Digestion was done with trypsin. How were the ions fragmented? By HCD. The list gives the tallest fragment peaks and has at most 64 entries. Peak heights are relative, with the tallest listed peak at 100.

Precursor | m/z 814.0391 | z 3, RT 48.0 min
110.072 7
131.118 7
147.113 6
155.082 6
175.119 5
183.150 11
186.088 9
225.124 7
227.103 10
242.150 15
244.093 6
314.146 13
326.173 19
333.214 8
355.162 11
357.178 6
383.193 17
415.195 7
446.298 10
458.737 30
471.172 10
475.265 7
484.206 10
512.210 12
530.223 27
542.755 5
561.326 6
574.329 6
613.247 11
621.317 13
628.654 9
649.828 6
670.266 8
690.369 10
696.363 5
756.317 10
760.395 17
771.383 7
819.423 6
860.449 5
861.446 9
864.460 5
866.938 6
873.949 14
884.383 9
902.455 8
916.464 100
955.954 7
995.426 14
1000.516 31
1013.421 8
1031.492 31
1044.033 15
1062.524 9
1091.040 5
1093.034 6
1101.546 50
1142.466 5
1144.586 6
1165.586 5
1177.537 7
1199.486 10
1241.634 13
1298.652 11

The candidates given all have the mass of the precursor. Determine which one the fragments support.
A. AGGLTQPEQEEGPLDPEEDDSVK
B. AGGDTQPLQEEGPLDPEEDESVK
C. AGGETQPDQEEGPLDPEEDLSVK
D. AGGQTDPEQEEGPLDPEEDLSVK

Which one? D, AGGQTDPEQEEGPLDPEEDLSVK. Series b and y, matched ions: 3 for A, 5 for B, 20 for C and 23 for D.

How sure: 0.99
Explained peaks:
* 147.11 = y1
* 155.08 = internal-GP
* 186.09 = b3
* 227.10 = internal-PE
* 314.15 = b4
* 326.17 = internal-PLD
* 333.21 = y3
* 355.16 = internal-PEQ
* 383.19 = internal-GPLD
* 415.20 = b5
* 446.30 = y4
* 458.74 = y8++
* 471.17 = internal-DPEE
* 484.21 = internal-PEQE
* 512.21 = b6-H2O
* 530.22 = b6
* 561.33 = y5
* 613.25 = internal-PEQEE
* 621.32 = y11++
* 649.83 = y12++
* 670.27 = internal-PEQEEG
* 690.37 = y6
* 756.32 = b8
* 884.38 = b9
* 916.46 = y8
* 955.95 = y17++
* 1013.42 = b10
* 1031.49 = y9
* 1142.47 = b11
* 1144.59 = y10
* 1199.49 = b12
* 1241.63 = y11
* 1298.65 = y12